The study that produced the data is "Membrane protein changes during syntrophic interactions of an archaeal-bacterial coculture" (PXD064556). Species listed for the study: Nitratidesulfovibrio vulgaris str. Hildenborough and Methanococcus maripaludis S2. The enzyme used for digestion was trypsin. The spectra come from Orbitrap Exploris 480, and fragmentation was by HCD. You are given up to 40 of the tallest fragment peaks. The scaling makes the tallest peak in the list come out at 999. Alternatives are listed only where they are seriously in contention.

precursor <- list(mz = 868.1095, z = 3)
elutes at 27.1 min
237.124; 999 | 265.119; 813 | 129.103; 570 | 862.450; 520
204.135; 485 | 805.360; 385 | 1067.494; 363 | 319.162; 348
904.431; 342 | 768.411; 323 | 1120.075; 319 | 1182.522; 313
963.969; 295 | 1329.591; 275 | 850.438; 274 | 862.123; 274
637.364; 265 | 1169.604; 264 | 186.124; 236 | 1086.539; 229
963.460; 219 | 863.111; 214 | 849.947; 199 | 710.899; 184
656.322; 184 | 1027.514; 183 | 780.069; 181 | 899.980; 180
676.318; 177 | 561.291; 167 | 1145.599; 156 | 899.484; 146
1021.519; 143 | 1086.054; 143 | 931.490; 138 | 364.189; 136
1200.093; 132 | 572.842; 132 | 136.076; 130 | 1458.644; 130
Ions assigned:
y2+ +GK 204.135
y3+ +D 319.162
y5+ +EI 561.291
y6+ +D 676.318
y7+ +E 805.360
y8+ +V 904.431
y9+ +Y 1067.494
y10+ +D 1182.522
y11+ +F 1329.591
y12+ +E 1458.644
y16++ 963.460
y17++ +K 1027.514
y19++ +GK 1120.075
y20++ +V 1169.604
y20+++ 780.069
b2+ +TY 265.119
b3+ +V 364.189
b10++ 572.842
b11++ +E 637.364
b12++ +F 710.899
b13++ +D 768.411
b14++ +Y 849.947
b15++ +V 899.484
b17++ +ED 1021.519
b20++ +EID 1200.093
y1-H2O+ 129.103
y2-H2O+ 186.124
a2+ 237.124
immonium Y 136.076
b15++ isotope 899.980
y16++ isotope 963.969
Candidates, best first:
* TYVGKKPEKLEFDYVEDEIDGK (prob. 99%)
Formula: C118H180N26O40 | Calculated monoisotopic mass: 2601.2850 Da | Share of listed intensity explained: 81% | Bond coverage: 14 of 21 | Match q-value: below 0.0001 | From protein: Archaeal glutamate synthase [NADPH] (gltB, Q6M137) | Location: 136-157 | Measured neutral mass: 2601.307 Da | Residues whose order the peaks leave open: T1-Y2, G4-K5, P7-L10, E18-I19, G21-K22